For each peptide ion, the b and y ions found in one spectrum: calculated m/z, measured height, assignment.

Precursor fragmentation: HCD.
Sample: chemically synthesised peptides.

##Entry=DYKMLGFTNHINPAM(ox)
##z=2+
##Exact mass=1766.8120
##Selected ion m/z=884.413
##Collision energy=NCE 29
m/z | Int. | ion
:-: | :-: | :-:
166.053 | 31 | y(1)
237.090 | 12 | y(2)
279.098 | 4 | b(2)
334.143 | 100 | y(3)
407.193 | 15 | b(3)
448.186 | 28 | y(4)
538.233 | 44 | b(4)
651.317 | 30 | b(5)
660.824 | 5 | b(11)++
698.329 | 5 | y(6)
708.339 | 7 | b(6)
717.845 | 15 | b(12)++
745.368 | 20 | y(13)++
766.372 | 8 | b(13)++
801.890 | 23 | b(14)++
812.372 | 7 | y(7)
826.900 | 11 | y(14)++
855.407 | 5 | b(7)
913.420 | 13 | y(8)
1060.488 | 10 | y(9)
1117.510 | 40 | y(10)
1207.556 | 7 | b(10)
1230.594 | 21 | y(11)
1320.641 | 11 | b(11)
1361.634 | 13 | y(12)
1434.683 | 19 | b(12)

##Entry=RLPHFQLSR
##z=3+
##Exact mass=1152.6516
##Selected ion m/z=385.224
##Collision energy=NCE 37
m/z | Int. | ion
:-: | :-: | :-:
175.119 | 100 | y(1)
252.656 | 5 | b(4)++
262.151 | 7 | y(2)
270.192 | 13 | b(2)
367.245 | 16 | b(3)
375.235 | 8 | y(3)
503.294 | 10 | y(4)
504.304 | 17 | b(4)
650.362 | 15 | y(5)
651.373 | 6 | b(5)

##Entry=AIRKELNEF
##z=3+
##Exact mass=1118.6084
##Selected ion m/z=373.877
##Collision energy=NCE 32
m/z | Int. | ion
:-: | :-: | :-:
166.086 | 100 | y(1)
185.128 | 7 | b(2)
341.230 | 22 | b(3)
356.229 | 9 | b(6)++
413.251 | 20 | b(7)++
469.325 | 10 | b(4)
598.367 | 31 | b(5)
711.451 | 17 | b(6)

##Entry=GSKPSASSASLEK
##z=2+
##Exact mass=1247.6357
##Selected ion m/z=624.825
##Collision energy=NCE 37
m/z | Int. | ion
:-: | :-: | :-:
145.061 | 2 | b(2)
147.113 | 11 | y(1)
273.156 | 4 | b(3)
276.155 | 10 | y(2)
370.208 | 3 | b(4)
389.239 | 5 | y(3)
476.271 | 16 | y(4)
488.751 | 10 | y(10)++
528.278 | 2 | b(6)
547.309 | 8 | y(5)
552.798 | 6 | y(11)++
634.341 | 8 | y(6)
702.342 | 2 | b(8)
721.373 | 15 | y(7)
773.379 | 1 | b(9)
792.410 | 13 | y(8)
860.411 | 2 | b(10)
879.442 | 24 | y(9)
976.495 | 100 | y(10)

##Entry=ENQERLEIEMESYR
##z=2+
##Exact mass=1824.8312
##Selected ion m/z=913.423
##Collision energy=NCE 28
m/z | Int. | ion
:-: | :-: | :-:
175.119 | 26 | y(1)
425.214 | 39 | y(3)
663.330 | 46 | y(10)++
685.297 | 29 | y(5)
814.340 | 16 | y(6)
848.902 | 100 | y(13)++
899.422 | 24 | b(7)
927.424 | 24 | y(7)
1141.548 | 31 | b(9)
1169.551 | 13 | y(9)
1401.631 | 27 | b(11)
1488.663 | 12 | b(12)

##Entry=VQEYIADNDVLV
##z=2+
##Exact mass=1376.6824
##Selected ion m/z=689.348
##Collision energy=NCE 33
m/z | Int. | ion
:-: | :-: | :-:
118.086 | 18 | y(1)
228.134 | 40 | b(2)
231.170 | 100 | y(2)
357.177 | 42 | b(3)
520.240 | 39 | b(4)
633.324 | 41 | b(5)
704.361 | 19 | b(6)
819.388 | 11 | b(7)
1048.458 | 43 | b(9)

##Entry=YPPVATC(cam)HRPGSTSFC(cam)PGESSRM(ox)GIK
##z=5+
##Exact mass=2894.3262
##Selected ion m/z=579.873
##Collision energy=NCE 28
m/z | Int. | ion
:-: | :-: | :-:
147.113 | 5 | y(1)
261.123 | 20 | b(2)
359.850 | 12 | y(10)+++
397.713 | 2 | y(7)++
413.194 | 5 | y(11)+++
457.245 | 1 | b(4)
462.216 | 3 | y(12)+++
490.745 | 6 | y(9)++
528.282 | 2 | b(5)
539.271 | 100 | y(10)++
541.764 | 1 | b(9)++
619.287 | 25 | y(11)++
657.312 | 2 | y(18)+++
692.821 | 8 | y(12)++
702.998 | 5 | y(19)+++
712.841 | 2 | b(13)++
736.337 | 5 | y(13)++
756.342 | 16 | y(20)+++
756.357 | 16 | b(14)++
790.025 | 6 | y(21)+++
794.419 | 3 | y(7)
813.704 | 17 | y(22)+++
829.891 | 11 | b(15)++
830.377 | 12 | y(15)++
846.726 | 4 | y(23)+++
909.906 | 3 | b(16)++
1077.536 | 3 | y(10)

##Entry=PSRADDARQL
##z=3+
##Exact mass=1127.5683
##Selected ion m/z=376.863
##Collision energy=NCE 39
m/z | Int. | ion
:-: | :-: | :-:
132.102 | 19 | y(1)
171.100 | 6 | b(3)++
185.092 | 17 | b(2)
260.160 | 8 | y(2)
264.132 | 11 | b(5)++
321.646 | 13 | b(6)++
341.193 | 9 | b(3)
412.230 | 2 | b(4)
416.262 | 12 | y(3)
435.215 | 9 | b(8)++
472.749 | 5 | y(8)++
487.299 | 100 | y(4)
499.244 | 3 | b(9)++
516.265 | 57 | y(9)++
527.257 | 11 | b(5)
602.326 | 30 | y(5)
642.284 | 23 | b(6)
713.321 | 7 | b(7)
717.353 | 12 | y(6)
788.390 | 30 | y(7)

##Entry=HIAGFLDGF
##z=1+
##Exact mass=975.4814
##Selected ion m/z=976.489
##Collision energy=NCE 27
m/z | Int. | ion
:-: | :-: | :-:
251.150 | 82 | b(2)
322.187 | 35 | b(3)
526.277 | 100 | b(5)
639.361 | 52 | b(6)
726.346 | 51 | y(7)
754.388 | 83 | b(7)
811.410 | 43 | b(8)